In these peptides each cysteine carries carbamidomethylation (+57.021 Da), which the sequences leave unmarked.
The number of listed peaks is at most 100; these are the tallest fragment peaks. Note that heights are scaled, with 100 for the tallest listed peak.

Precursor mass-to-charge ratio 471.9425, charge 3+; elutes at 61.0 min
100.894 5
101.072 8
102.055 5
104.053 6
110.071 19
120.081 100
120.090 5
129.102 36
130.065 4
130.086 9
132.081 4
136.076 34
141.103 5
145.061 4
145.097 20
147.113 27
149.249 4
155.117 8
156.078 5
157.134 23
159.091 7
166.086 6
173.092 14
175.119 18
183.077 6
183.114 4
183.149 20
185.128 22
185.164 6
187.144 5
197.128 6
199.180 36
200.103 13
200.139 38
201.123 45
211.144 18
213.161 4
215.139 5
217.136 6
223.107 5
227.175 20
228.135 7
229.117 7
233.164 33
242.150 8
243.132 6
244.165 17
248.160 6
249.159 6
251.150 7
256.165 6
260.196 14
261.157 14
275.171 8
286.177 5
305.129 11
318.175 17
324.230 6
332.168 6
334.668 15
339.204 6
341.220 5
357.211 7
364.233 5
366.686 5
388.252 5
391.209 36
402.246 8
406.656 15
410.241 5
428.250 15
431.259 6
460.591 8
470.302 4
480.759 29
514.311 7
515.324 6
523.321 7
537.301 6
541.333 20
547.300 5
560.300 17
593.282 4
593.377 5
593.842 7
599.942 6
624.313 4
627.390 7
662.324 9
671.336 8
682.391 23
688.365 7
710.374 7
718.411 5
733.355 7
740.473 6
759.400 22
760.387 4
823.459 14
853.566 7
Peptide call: NILIHIYDAITK
Assignment confidence: high
Mods: none | Formula: C66H108N16O18 | Calculated monoisotopic mass: 1412.8028 Da | Mass error: +2.1 ppm | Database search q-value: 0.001 | Species: Psylliodes chrysocephalus | Observed mass: 1412.806 Da
Assigned peaks:
147.113 → y1 +K
248.160 → y2 +T
547.300 → y5 +DAI
710.374 → y6 +Y
823.459 → y7 +I
480.759 → y8^2+ +H
537.301 → y9^2+ +I
593.842 → y10^2+ +L
228.135 → b2 +NI
341.220 → b3 +L
129.102 → y1-18
130.086 → y1-17
200.139 → a2
110.071 → H immonium
136.076 → Y immonium
Apparently also in the isolation window: TAIALAIAQELGNK, charge 3, m/z 471.61; its peaks: b2 173.092, y2 261.157, b3 286.177, y3 318.175, b4 357.211, y4 431.259, b6 541.333, y5 560.300, y6 688.365, y7 759.400

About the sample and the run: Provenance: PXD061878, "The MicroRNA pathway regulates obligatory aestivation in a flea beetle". The sample originates from Psylliodes chrysocephalus. Conditions of this sample: material: whole body, adult females (pool of 4). Peptides were generated by digestion with trypsin. These are HCD spectra acquired on Q Exactive.